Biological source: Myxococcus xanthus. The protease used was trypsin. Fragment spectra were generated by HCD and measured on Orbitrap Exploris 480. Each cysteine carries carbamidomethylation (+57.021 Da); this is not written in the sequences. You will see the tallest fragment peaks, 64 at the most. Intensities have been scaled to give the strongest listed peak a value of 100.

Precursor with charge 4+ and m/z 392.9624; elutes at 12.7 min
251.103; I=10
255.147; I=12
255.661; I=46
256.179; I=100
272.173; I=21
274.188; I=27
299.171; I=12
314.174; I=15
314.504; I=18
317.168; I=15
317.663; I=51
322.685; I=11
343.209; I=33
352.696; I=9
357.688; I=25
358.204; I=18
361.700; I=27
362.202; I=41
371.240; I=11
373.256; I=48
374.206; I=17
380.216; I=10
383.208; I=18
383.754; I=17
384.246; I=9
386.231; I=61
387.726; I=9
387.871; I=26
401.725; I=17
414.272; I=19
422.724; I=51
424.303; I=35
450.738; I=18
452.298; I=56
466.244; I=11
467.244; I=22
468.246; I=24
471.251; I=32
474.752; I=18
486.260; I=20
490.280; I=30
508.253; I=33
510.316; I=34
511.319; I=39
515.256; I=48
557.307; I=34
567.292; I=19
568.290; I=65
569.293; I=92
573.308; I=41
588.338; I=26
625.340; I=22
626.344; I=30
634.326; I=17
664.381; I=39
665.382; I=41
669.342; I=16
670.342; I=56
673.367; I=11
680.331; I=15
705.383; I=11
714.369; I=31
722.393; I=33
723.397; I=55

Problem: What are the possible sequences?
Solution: PVGRPHAEPLGDAPR
Confidence in the match: 0.99
Next best: none found

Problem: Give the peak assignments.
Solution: 272.173 (y2+); 343.209 (y3+); 515.256 (y5+); 322.685 (b6++); 358.204 (b7++); 422.724 (b8++); 471.251 (b9++); 314.504 (b9+++); 255.147 (y2-NH3+); 490.280 (b5-NH3+); 314.174 (b6-NH3++)

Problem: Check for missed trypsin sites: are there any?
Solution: None were missed.